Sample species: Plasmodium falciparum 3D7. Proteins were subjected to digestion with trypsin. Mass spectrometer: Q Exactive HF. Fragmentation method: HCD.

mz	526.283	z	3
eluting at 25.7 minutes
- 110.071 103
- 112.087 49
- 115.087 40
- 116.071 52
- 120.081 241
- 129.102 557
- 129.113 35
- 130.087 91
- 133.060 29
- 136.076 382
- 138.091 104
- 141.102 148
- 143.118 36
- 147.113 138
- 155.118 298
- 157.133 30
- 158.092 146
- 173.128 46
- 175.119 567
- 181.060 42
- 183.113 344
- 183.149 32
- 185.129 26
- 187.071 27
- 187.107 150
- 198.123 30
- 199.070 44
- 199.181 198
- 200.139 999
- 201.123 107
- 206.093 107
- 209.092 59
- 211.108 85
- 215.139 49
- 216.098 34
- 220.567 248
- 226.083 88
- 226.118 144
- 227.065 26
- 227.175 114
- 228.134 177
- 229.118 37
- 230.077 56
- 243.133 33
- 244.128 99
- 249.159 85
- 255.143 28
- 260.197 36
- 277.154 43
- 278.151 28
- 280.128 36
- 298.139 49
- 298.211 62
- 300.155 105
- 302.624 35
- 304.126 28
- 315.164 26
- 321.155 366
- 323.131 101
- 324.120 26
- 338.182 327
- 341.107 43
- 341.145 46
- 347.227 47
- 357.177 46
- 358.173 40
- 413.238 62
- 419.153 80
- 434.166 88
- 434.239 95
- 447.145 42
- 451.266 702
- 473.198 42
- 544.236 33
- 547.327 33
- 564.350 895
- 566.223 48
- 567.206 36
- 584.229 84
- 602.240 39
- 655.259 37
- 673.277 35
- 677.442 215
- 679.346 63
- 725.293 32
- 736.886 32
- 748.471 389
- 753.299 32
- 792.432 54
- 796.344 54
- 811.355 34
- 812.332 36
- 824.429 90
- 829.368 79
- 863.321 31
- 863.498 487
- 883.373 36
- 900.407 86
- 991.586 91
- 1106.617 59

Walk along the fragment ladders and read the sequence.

From precursor m/z 526.283 and charge 3+, the neutral mass comes to 1575.827 Da.

Start at 19.018 (water plus a proton) and follow the y series from the C-terminus:
y1 175.119: +156.101 = R
y2 338.182: +163.063 = Y
y3 451.266: +113.084 = L/I
y4 564.350: +113.084 = L/I
y6 748.471: +184.121 = a gap that could be A + L/I
y7 863.498: +115.027 = D
y8 991.586: +128.088 = K
y9 1106.617: +115.031 = D
Remaining mass between the last y ion and MH+: 470.22 = an open gap

b ladder, starting at 1.007 for a proton, read from the N-terminus:
b2 228.134: +227.127 = a gap that could be A + R, or L/I + N, or Q + V
b3 357.177: +129.043 = E
b? 829.368: +472.191 = an open gap
b? 900.407: +71.039 = A

The complement of y 1106.617 lies 114.05 from b 357.177: N
The complement of y 564.350 lies 113.08 from b 900.407: L/I

So far the sequence reads <gap 227.127>ENDKDALLLYR, with masses in place of the unread parts. Read L as L or I.

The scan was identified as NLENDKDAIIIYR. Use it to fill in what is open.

227.127 = NL (calculated 227.127)
Its calculated mass is 1575.826 Da, and the precursor gives 1575.827.

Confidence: 99%
Interpreted peaks: imm(R-NH3) at 112.087, imm(R) at 129.113, imm(Y) at 136.076, internal AI-CO at 157.133, y1-NH3 at 158.092, y1 at 175.119, internal AI at 185.129, internal DA at 187.071, internal II-CO at 199.181, a2 at 200.139, b2-NH3 at 211.108, internal LE-CO at 215.139, internal II at 227.175, b2 at 228.134, internal ND at 230.077, internal LE at 243.133, internal DK at 244.128, internal IY-CO at 249.159, internal IY at 277.154, internal AII at 298.211, internal DAI at 300.155, internal KDA at 315.164, y2-NH3 at 321.155, y2 at 338.182, b3 at 357.177, internal NDK at 358.173, internal DAII at 413.238, y3-NH3 at 434.239, y3 at 451.266, internal NDKD at 473.198, y4-NH3 at 547.327, y4 at 564.350, y6 at 748.471, b7-H2O at 811.355, b7 at 829.368, y7 at 863.498, b8-NH3 at 883.373, b8 at 900.407, y8 at 991.586, y9 at 1106.617